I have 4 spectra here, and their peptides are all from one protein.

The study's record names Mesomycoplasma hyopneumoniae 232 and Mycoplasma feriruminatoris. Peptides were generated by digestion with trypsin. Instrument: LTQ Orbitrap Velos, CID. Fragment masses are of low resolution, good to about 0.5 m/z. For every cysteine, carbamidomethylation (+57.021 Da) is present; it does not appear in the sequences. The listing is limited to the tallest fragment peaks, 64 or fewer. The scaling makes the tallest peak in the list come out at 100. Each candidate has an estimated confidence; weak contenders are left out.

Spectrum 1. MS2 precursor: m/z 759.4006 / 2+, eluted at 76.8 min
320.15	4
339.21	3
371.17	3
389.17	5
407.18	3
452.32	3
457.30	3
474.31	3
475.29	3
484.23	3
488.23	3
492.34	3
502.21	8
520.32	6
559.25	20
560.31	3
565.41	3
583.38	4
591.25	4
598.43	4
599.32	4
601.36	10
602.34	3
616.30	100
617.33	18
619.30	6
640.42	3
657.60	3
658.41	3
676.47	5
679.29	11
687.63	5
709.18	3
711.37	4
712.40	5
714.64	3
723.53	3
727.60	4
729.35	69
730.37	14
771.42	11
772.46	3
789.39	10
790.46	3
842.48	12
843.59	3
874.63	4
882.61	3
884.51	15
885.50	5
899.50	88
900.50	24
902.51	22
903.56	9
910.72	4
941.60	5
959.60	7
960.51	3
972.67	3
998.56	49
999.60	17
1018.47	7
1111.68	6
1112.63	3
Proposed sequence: FDGSIVGIIGPNGSGK
Probability: 0.99
Competing matches: none
Explained peaks: {"320.15": "b3", "389.17": "b4-18", "407.18": "b4", "492.34": "a5", "502.21": "b5-18", "520.32": "b5", "559.25": "y6", "560.31": "y6 isotope", "601.36": "b6-18", "602.34": "b6-18 isotope", "616.30": "y7", "617.33": "y7 isotope", "619.30": "b6", "658.41": "b7-18", "676.47": "b7", "711.37": "y8-18", "712.40": "y8-17", "729.35": "y8", "730.37": "y8 isotope", "771.42": "b8-18", "772.46": "b8-18 isotope", "789.39": "b8", "790.46": "b8 isotope", "842.48": "y9", "843.59": "y9 isotope", "884.51": "b9-18", "885.50": "b9-18 isotope", "899.50": "y10", "900.50": "y10 isotope", "902.51": "b9", "903.56": "b9 isotope", "941.60": "b10-18", "959.60": "b10", "960.51": "b10 isotope", "998.56": "y11", "999.60": "y11 isotope", "1111.68": "y12", "1112.63": "y12 isotope"}

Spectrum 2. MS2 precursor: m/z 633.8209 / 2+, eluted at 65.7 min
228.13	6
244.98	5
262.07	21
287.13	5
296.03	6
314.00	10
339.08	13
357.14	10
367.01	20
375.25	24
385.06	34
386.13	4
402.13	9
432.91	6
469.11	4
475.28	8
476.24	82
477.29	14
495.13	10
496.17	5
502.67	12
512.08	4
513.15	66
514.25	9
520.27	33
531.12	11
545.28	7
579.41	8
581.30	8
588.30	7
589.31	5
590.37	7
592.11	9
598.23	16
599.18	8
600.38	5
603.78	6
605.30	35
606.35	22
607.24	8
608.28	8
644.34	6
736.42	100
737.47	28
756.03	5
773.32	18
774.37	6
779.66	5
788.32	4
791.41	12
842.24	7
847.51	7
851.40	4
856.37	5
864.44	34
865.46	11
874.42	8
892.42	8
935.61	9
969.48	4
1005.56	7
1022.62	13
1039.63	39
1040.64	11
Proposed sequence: EDSAQIFTISR
Probability: 0.99
Competing matches: none
Explained peaks: {"244.98": "b2", "262.07": "y2", "314.00": "b3-18", "357.14": "y3-18", "375.25": "y3", "385.06": "b4-18", "432.91": "y7(2+)", "476.24": "y4", "477.29": "y4 isotope", "513.15": "b5-18", "514.25": "b5-18 isotope", "531.12": "b5", "644.34": "b6", "736.42": "y6", "737.47": "y6 isotope", "773.32": "b7-18", "791.41": "b7", "847.51": "y7-17", "864.44": "y7", "865.46": "y7 isotope", "874.42": "b8-18", "892.42": "b8", "935.61": "y8", "1022.62": "y9"}

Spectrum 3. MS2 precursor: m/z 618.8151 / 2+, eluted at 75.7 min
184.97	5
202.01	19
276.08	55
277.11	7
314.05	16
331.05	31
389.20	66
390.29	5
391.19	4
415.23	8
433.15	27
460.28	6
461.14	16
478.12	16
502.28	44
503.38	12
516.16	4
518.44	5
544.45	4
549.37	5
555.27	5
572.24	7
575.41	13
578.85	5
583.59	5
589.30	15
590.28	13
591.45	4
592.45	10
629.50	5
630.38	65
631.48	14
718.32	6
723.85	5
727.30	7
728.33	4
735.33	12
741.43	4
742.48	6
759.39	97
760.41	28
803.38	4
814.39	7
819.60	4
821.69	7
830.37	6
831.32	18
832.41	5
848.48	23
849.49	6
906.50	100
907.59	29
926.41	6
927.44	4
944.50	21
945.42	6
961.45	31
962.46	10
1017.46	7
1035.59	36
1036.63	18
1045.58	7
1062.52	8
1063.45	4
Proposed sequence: SNEFEQLITR
Probability: 0.99
Competing matches: none
Explained peaks: {"184.97": "b2-17", "202.01": "b2", "276.08": "y2", "314.05": "b3-17", "331.05": "b3", "389.20": "y3", "390.29": "y3 isotope", "460.28": "b4-18", "461.14": "b4-17", "478.12": "b4", "502.28": "y4", "503.38": "y4 isotope", "575.41": "y9(2+)", "630.38": "y5", "631.48": "y5 isotope", "718.32": "b6-17", "735.33": "b6", "741.43": "y6-18", "759.39": "y6", "760.41": "y6 isotope", "830.37": "b7-18", "831.32": "b7-17", "832.41": "b7-17 isotope", "848.48": "b7", "849.49": "b7 isotope", "906.50": "y7", "907.59": "y7 isotope", "961.45": "b8", "962.46": "b8 isotope", "1017.46": "y8-18", "1035.59": "y8", "1036.63": "y8 isotope", "1045.58": "b9-17", "1062.52": "b9", "1063.45": "b9 isotope"}

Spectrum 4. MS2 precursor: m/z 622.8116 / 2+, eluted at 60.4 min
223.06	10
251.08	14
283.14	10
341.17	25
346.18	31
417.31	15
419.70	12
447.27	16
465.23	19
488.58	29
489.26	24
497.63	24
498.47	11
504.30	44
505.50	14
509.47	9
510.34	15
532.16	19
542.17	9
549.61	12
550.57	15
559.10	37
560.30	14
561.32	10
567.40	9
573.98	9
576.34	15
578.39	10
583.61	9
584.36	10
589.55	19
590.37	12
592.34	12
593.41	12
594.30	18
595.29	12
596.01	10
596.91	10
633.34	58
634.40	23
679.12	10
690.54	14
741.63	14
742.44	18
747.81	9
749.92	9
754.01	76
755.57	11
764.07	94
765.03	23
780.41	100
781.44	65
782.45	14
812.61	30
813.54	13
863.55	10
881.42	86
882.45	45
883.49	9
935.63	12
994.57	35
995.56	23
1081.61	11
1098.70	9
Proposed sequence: YSLTFESAAQK
Probability: 0.99
Competing matches: none
Explained peaks: {"223.06": "a2", "251.08": "b2", "346.18": "y3", "417.31": "y4", "447.27": "b4-18", "465.23": "b4", "504.30": "y5", "584.36": "a5", "594.30": "b5-18", "633.34": "y6", "634.40": "y6 isotope", "780.41": "y7", "781.44": "y7 isotope", "881.42": "y8", "882.45": "y8 isotope", "994.57": "y9", "995.56": "y9 isotope", "1081.61": "y10"}

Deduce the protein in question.
Chromosome partition protein Smc (p115, Q5ZZM9, Mesomycoplasma hyopneumoniae).

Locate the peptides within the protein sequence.
FDGSIVGIIGPNGSGK (22-37), EDSAQIFTISR (90-100), SNEFEQLITR (598-607), YSLTFESAAQK (738-748).

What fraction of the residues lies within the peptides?
The peptides cover 48 of the 979 residues, i.e. 5%.